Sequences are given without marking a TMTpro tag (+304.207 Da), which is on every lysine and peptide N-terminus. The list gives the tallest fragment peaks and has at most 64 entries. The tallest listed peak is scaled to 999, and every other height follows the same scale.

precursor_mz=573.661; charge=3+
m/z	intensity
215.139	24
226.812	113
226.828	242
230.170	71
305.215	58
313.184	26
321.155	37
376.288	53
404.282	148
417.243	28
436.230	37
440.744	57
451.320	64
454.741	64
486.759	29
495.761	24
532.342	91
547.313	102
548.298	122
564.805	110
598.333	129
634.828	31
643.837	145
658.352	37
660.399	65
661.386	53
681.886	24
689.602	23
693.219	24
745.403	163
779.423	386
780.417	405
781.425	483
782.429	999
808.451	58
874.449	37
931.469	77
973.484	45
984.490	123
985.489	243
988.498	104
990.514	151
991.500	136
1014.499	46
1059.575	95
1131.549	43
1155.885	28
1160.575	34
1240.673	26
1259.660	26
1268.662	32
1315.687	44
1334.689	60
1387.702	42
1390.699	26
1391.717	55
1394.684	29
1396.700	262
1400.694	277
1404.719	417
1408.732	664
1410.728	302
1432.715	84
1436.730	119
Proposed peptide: no confident match

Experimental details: Protein cleavage by trypsin. The experiment used Orbitrap Fusion Lumos as its mass spectrometer.